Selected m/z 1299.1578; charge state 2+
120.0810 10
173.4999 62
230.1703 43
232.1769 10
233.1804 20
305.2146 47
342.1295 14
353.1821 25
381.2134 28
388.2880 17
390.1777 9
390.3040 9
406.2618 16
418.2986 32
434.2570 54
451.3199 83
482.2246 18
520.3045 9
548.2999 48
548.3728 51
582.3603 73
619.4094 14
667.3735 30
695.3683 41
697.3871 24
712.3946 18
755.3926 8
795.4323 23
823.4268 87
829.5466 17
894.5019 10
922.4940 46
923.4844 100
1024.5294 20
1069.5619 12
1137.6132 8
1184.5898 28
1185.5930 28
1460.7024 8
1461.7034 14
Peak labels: [(451.3199, "y1 +K(tmtpro)"), (582.3603, "y2 +M"), (697.3871, "y3 +D"), (923.4844, "y5 +PE"), (1024.5294, "y6 +T"), (1137.6132, "y7 +L"), (434.2570, "b1 +(tmtpro)-E"), (548.2999, "b2 +N"), (695.3683, "b3 +F"), (823.4268, "b4 +Q"), (922.4940, "b5 +V"), (1069.5619, "b6 +F"), (1184.5898, "b7 +D"), (1460.7024, "b9 +FE"), (406.2618, "a1"), (520.3045, "a2"), (667.3735, "a3"), (795.4323, "a4"), (894.5019, "a5"), (342.1295, "int(PED)"), (390.1777, "int(NFQ)"), (120.0810, "immonium F"), (305.2146, "intact tag"), (1185.5930, "b7 iso1"), (1461.7034, "b9 iso1")]
Leading candidate: (tmtpro)-ENFQVFDFELTPEDMK(tmtpro)
Confidence in the match: confident, 99%
Alternative assignments: -
Monoisotopic mass: 2596.3016 Da | Intensity explained: 69%

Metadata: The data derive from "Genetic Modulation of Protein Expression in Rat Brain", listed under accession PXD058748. Organism: Rattus norvegicus. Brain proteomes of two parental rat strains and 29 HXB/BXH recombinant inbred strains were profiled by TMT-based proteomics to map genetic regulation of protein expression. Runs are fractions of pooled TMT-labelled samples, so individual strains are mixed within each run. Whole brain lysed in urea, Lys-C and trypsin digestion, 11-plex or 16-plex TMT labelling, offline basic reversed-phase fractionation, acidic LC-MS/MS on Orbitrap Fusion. Sample details: material: whole brain. The enzyme used for digestion was trypsin. Instrument: Orbitrap Fusion, HCD.